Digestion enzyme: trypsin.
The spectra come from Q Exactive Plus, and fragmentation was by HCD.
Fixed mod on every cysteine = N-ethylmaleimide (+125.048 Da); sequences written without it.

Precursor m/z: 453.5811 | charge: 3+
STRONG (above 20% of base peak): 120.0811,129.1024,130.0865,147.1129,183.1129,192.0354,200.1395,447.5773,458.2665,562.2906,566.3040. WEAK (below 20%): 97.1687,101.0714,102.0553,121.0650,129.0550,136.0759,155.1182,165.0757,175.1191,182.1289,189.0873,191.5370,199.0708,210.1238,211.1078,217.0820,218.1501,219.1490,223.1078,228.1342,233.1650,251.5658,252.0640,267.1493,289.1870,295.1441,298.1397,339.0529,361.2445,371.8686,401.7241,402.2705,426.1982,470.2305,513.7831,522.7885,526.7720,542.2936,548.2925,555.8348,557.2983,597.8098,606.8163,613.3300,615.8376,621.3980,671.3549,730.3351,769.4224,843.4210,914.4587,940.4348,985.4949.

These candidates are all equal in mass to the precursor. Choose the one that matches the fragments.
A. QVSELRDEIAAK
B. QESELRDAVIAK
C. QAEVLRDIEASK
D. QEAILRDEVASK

QVSELRDEIAAK, labeled A.

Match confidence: 99%
Identified fragments:
ion	m/z
y1	147.11
y2	218.15
y3	289.19
y4	402.27
y7++	401.72
y8++	458.27
y9++	522.79
y10++	566.30
y11++	615.84
b2	228.13
b5	557.30
b11++	606.82
y1-H2O	129.10
y1-NH3	130.09
y9-H2O++	513.78
b2-H2O	210.12
b2-NH3	211.11
b3-NH3	298.14
b4-H2O	426.20
b8-NH3	940.43
b8-H2O++	470.23
b9-H2O++	526.77
b10-H2O++	562.29
b11-H2O++	597.81
a1	101.07
a2	200.14
p-H2O+++	447.58
internal SE-CO	189.09
internal SE-H2O	199.07
internal SE	217.08
Imm-E	102.06